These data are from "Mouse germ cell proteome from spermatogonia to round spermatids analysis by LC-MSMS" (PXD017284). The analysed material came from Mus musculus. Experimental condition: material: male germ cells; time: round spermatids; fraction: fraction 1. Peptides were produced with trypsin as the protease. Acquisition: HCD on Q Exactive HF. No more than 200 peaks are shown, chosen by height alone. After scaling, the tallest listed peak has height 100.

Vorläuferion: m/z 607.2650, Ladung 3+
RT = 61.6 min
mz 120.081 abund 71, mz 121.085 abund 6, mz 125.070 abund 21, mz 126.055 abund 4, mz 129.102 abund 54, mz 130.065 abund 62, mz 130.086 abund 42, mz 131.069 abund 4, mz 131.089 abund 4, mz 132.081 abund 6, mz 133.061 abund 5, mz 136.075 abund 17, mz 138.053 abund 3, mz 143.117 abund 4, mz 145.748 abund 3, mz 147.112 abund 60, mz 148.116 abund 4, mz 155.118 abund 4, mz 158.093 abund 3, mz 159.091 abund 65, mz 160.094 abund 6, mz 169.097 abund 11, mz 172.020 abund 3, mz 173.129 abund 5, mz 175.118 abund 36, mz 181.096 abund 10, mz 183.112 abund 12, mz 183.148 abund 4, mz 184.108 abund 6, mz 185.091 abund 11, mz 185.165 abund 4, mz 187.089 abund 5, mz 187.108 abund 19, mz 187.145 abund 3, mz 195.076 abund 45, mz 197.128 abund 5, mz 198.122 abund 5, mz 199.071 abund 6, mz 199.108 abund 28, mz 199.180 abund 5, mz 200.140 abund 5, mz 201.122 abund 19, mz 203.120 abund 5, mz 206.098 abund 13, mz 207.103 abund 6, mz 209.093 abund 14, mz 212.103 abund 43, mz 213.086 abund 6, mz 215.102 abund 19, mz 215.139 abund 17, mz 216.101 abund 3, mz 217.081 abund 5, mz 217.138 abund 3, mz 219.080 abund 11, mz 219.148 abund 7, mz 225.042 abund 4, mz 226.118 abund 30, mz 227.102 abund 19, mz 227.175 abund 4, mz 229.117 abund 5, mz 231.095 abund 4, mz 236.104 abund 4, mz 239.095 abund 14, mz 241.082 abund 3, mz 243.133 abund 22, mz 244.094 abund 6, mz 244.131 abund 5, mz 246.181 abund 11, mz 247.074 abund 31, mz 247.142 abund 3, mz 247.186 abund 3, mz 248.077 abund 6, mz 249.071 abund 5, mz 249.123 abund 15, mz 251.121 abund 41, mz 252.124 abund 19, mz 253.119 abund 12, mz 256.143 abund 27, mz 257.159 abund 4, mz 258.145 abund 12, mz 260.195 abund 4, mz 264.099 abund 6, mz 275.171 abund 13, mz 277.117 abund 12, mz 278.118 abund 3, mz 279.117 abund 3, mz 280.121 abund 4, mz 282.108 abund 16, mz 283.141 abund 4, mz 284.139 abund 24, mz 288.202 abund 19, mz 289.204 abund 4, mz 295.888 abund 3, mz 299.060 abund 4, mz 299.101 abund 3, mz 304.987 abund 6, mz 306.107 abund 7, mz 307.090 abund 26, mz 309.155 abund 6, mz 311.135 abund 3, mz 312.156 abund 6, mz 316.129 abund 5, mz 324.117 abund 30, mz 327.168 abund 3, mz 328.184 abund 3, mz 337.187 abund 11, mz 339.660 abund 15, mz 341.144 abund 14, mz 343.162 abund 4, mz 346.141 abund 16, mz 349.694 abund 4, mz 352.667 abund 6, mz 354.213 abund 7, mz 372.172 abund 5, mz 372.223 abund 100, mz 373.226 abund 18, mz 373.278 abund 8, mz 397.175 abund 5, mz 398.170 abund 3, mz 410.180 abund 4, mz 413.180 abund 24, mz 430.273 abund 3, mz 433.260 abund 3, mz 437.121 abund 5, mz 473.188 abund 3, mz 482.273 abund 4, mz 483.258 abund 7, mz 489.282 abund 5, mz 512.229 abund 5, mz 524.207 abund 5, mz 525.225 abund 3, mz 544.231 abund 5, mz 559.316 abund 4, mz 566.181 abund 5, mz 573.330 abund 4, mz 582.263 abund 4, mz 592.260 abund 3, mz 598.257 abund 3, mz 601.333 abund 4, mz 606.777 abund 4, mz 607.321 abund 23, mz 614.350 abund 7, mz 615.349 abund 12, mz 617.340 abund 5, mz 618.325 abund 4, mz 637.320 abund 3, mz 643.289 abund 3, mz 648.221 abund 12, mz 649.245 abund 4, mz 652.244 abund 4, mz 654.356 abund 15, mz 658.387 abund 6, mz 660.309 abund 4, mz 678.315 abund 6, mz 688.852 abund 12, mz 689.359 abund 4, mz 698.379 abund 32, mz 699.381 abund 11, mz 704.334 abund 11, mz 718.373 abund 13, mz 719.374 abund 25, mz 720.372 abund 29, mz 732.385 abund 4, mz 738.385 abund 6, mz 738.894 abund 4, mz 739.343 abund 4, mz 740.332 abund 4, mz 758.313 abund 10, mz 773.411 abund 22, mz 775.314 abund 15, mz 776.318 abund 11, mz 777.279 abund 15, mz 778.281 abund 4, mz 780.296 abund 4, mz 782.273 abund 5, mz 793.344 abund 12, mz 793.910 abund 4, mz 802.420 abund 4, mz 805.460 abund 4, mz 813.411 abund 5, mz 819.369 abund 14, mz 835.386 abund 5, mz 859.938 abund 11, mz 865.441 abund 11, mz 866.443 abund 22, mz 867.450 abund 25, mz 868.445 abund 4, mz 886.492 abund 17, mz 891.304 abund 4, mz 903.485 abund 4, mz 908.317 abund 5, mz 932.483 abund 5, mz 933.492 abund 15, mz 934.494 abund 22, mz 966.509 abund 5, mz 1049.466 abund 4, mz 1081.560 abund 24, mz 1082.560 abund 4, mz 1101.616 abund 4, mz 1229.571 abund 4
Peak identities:
mz,ion
372.223,y3
159.091,immonium W
147.112,y1
129.102,y1-H2O
195.076,b2-NH3
212.103,b2
130.086,y1-NH3
698.379,y6
324.117,b3-NH3
413.180,int(EPW)
373.226,y3 isotope
346.141,int(MVD)
777.279,b6
341.144,b3
275.171,y2
258.145,y2-NH3
699.381,y6 isotope
354.213,y3-H2O
483.258,y4-NH3
309.155,int(PTQ-H2O)
184.108,a2
160.094,immonium W isotope
312.156,int(VDP)
782.273,int(PWE[+23.9581]MVD)
813.411,y7
908.317,b7
566.181,int(EPWE[+23.9581])
740.332,y12++
601.333,y5
778.281,b6 isotope
257.159,y2-H2O
482.273,y4-H2O
148.116,y1 isotope
349.694,y6++
131.089,y1-NH3 isotope
327.168,int(PTQ)
Suggested sequence: NPEPWEMVDPTQPQK with an aluminium ion in place of three protons (+23.958 Da) (unlocalised) (confidence 90%)
Protein match: Normal mucosa of esophagus-specific gene 1 protein (Nmes1, Q810Q5)
Position in protein: 47-61